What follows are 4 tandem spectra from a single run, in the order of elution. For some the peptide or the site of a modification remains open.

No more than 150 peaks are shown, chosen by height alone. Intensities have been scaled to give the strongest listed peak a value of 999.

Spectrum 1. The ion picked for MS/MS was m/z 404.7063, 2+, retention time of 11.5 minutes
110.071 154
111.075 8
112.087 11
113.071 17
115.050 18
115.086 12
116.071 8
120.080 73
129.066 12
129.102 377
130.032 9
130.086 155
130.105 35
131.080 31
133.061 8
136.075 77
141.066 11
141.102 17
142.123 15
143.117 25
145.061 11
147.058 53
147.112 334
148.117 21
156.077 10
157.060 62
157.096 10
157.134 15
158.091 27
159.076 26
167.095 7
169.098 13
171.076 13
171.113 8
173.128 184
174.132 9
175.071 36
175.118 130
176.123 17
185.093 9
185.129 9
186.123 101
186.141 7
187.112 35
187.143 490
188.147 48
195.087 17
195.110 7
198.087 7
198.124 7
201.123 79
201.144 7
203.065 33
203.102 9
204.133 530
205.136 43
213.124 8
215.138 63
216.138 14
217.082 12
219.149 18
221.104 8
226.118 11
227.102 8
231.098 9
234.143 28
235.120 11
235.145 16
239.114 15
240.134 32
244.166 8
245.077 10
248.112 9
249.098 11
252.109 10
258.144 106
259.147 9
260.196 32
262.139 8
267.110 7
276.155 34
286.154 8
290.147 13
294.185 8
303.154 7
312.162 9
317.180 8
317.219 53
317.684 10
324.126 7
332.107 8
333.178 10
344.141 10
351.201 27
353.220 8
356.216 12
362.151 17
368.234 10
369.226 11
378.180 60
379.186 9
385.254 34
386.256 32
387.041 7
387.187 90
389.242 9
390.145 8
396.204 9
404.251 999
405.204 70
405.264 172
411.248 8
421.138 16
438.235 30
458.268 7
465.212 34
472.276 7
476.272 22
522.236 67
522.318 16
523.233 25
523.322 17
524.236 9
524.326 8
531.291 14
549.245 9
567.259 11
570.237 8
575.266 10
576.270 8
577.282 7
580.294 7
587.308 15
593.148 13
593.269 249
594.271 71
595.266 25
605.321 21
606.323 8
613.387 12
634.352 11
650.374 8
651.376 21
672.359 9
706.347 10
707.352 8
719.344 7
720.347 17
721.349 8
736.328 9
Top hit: TLAGSC[+71.0371]GK picked at isotope +1 (prob. 0.90)
Fragment matches:
147.112,y1+
204.133,y2+
378.180,y3+
465.212,y4+
522.236,y5+
593.269,y6+
706.347,y7+
215.138,b2+
129.102,y1-H2O+
130.086,y1-NH3+
186.123,y2-H2O+
187.143,a2+
129.066,int AG
145.061,int GS
157.134,int LA-CO
185.129,int LA
390.145,int AGSC[+71.0371]
130.105,y1-H2O+ isotope
148.117,y1+ isotope
188.147,a2+ isotope
205.136,y2+ isotope
379.186,y3+ isotope
594.271,y6+ isotope
707.352,y7+ isotope

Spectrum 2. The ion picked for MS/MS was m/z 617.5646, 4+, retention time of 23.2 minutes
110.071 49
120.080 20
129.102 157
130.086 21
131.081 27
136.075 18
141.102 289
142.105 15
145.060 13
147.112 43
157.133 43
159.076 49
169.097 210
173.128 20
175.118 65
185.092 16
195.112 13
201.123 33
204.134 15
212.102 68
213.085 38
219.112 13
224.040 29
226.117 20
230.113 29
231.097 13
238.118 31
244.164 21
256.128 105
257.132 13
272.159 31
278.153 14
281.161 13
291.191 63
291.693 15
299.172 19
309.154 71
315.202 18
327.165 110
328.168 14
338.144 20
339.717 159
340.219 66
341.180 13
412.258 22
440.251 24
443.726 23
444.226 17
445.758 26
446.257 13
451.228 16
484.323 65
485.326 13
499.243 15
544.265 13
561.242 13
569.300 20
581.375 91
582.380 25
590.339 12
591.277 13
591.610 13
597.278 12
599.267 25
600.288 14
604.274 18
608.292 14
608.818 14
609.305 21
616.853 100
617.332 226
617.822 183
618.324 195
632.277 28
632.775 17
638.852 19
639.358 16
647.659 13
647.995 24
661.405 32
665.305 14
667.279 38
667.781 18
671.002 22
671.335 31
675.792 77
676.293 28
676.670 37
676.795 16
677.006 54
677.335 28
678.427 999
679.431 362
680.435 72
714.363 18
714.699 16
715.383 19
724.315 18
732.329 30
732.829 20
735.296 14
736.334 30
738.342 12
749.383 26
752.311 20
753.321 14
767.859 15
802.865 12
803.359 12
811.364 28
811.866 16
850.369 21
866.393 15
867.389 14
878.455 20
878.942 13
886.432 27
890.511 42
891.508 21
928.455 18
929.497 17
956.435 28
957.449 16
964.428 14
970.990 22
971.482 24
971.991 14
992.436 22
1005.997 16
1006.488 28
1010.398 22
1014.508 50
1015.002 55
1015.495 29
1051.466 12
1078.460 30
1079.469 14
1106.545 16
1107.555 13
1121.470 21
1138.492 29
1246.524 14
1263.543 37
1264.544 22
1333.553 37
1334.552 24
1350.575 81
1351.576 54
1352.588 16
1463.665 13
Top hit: PASAISGQNNNHSGNKPDPPPVLR (prob. 0.99)
Bond coverage: 11 of 23
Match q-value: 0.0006
Fragment matches:
175.118,y1+
484.323,y4+
581.375,y5+
291.191,y5++
678.427,y6+
339.717,y6++
890.511,y8+
445.758,y8++
638.852,y12++
970.990,y18++
647.659,y18+++
1014.508,y19++
676.670,y19+++
714.363,y20+++
169.097,b2+
256.128,b3+
327.165,b4+
440.251,b5+
597.278,b18+++
661.405,y6-NH3+
1005.997,y19-NH3++
238.118,b3-H2O+
309.154,b4-H2O+
141.102,a2+
299.172,a4+
412.258,a5+
131.081,int AS-CO
145.060,int SG
159.076,int AS
173.128,int IS-CO
185.092,int PD-CO
195.112,int PP
201.123,int IS
212.102,int ASA-H2O
213.085,int PD
230.113,int ASA
272.159,int SAI
341.180,int KPD
110.071,imm(H)
142.105,a2+ isotope
257.132,b3+ isotope
291.693,y5++ isotope
328.168,b4+ isotope
340.219,y6++ isotope
446.257,y8++ isotope
485.326,y4+ isotope
582.380,y5+ isotope
639.358,y12++ isotope
647.995,y18+++ isotope
677.006,y19+++ isotope
677.335,y19+++ 2nd isotope
679.431,y6+ isotope
680.435,y6+ 2nd isotope
714.699,y20+++ isotope
891.508,y8+ isotope
1015.002,y19++ isotope
1015.495,y19++ 2nd isotope

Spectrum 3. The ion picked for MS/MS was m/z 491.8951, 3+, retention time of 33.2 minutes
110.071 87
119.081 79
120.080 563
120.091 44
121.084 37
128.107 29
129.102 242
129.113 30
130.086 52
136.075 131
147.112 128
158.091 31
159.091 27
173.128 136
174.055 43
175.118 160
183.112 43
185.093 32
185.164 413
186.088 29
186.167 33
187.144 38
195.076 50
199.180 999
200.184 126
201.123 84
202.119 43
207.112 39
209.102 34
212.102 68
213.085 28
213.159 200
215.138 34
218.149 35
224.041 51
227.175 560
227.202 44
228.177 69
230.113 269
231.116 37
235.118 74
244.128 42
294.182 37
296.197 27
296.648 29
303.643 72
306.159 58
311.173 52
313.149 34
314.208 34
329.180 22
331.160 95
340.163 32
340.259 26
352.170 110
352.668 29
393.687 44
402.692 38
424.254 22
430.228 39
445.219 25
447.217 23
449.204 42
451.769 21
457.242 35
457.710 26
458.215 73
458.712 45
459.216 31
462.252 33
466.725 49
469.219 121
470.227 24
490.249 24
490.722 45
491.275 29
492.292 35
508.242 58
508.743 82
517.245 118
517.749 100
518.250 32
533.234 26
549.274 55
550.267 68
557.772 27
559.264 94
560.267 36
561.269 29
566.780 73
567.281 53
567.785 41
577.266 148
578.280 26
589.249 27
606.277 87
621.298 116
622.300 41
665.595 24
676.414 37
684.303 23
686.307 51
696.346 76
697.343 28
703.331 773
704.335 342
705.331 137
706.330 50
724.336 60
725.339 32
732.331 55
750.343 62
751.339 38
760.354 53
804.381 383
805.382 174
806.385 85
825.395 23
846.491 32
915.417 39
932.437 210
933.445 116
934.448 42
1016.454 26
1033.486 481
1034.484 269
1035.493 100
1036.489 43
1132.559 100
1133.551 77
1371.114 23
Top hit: GREFSFEAW(+31.99)NAK (prob. 0.75) / other (prob. 0.25)
Fragment matches:
147.112,y1+
218.149,y2+
550.267,y4+
621.298,y5+
750.343,y6+
449.204,y7++
490.249,b4+
577.266,b5+
724.336,b6+
129.102,y1-H2O+
130.086,y1-NH3+
201.123,y2-NH3+
533.234,y4-NH3+
732.331,y6-H2O+
559.264,b5-H2O+
549.274,a5+
696.346,a6+
120.080,imm(F)
129.113,imm(R)
159.091,imm(W)
121.084,imm(F) isotope
560.267,b5-H2O+ isotope
622.300,y5+ isotope
725.339,b6+ isotope

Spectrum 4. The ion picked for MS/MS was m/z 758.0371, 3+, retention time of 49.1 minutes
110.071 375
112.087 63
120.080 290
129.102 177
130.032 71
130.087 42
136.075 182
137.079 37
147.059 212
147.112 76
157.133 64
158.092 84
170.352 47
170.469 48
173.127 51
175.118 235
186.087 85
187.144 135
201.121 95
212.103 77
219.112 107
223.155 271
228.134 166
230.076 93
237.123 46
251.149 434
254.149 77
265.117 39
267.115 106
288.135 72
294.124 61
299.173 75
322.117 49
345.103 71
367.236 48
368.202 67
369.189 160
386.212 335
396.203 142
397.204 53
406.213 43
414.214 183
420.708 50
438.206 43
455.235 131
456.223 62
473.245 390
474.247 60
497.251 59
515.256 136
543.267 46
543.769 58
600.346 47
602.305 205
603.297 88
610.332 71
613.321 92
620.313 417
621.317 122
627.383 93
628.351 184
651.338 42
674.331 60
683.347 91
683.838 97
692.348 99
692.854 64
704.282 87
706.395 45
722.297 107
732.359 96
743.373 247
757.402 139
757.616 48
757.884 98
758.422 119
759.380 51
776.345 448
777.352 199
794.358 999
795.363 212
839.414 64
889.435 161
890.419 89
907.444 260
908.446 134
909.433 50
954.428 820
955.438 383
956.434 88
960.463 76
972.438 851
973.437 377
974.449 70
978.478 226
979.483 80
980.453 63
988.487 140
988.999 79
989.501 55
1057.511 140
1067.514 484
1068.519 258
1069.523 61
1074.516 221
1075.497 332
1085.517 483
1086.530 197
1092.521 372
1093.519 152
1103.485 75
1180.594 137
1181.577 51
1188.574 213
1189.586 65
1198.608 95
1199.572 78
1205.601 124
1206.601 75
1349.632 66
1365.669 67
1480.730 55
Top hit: not identified

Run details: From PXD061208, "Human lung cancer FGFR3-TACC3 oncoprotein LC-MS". Species: Homo sapiens. The study looks for interaction partners that may mediate oncogenesis driven by the FGFR3-TACC3 fusion in lung cancer. FLAG immunoprecipitates from A549 cells expressing FGFR3 or one of two FGFR3-TACC3 fusion variants (FTS, FTL) were analysed by label-free quantitative proteomics. Recorded for this sample: strain: A549; material: cell lysate immunoprecipitate; genotype: FGFR3 overexpression; extract: anti-FLAG immunoprecipitation. Peptides were generated by digestion with trypsin. Instrument = Orbitrap Exploris 480; fragmentation = HCD.